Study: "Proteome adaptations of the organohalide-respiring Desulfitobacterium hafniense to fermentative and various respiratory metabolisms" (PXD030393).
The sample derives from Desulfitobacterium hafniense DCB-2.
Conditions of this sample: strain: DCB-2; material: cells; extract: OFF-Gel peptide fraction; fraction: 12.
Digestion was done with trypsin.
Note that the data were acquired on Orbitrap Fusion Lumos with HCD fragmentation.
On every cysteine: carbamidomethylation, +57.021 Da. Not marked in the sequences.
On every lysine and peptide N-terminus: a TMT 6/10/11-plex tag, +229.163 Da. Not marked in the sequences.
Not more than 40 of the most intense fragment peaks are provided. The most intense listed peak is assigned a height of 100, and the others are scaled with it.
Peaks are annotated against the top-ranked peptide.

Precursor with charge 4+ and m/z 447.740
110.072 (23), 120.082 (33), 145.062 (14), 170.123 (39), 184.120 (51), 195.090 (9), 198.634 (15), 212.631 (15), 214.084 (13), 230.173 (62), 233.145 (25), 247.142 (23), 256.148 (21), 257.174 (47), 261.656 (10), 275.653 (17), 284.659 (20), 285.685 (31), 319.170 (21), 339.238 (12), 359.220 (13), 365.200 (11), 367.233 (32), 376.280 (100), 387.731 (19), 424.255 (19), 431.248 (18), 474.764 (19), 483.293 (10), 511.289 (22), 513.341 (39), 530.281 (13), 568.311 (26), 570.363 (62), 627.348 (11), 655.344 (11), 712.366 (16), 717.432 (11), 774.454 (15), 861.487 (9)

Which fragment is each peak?
y1 at 376.280 | y2 at 513.341 | y2^2+ at 257.174 | y3 at 570.363 | y3^2+ at 285.685 | y4 at 717.432 | y4^2+ at 359.220 | y5 at 774.454 | y5^2+ at 387.731 | y6 at 861.487 | y6^2+ at 431.248 | y7^2+ at 474.764 | b1 at 367.233 | b1^2+ at 184.120 | b2 at 424.255 | b2^2+ at 212.631 | b3 at 511.289 | b3^2+ at 256.148 | b4 at 568.311 | b4^2+ at 284.659 | b5 at 655.344 | b6 at 712.366 | y8-17^2+ at 530.281 | b3-18^2+ at 247.142 | b4-18^2+ at 275.653 | b5-18^2+ at 319.170 | a1 at 339.238 | a3 at 483.293 | a5 at 627.348 | int GS at 145.062 | int GH at 195.090 | imm. H at 110.072 | imm. F at 120.082 | tag ion at 230.173

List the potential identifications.
HGSGSGQSSGFGHK (firm, 99%)

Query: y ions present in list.
y1, y2, y3, y4, y5, y6 and y7.

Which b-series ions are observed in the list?
b1, b2, b3, b4, b5 and b6.

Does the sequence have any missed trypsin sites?
Count: 0.